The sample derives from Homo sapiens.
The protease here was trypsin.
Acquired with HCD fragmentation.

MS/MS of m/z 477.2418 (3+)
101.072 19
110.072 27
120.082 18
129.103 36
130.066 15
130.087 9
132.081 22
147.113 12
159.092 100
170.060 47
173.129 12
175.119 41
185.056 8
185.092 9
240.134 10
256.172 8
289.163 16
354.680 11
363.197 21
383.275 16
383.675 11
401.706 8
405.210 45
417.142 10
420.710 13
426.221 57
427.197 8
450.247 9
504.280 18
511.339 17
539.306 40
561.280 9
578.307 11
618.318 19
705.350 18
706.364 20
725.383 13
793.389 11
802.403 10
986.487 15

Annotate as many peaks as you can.
y1 +R (175.119), y3 +TE (405.210), y4 +V (504.280), y5 +N (618.318), y6 +S (705.350), y7 +P (802.403), y7++ (401.706), y9 +PS (986.487), b3-NH3 (427.197), int PS (185.092), imm. W (159.092)

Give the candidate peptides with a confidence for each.
  WEKPSPSNVTER (99%)

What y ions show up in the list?
y1, y3, y4, y5, y6, y7 and y9.

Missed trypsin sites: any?
No, none.

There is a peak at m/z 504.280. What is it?
It is y4 at m/z 504.280: the last 4 residues (VTER), charge 1+.

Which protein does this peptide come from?
Shugoshin 2 (SGO2, Q562F6), residues 262 to 273.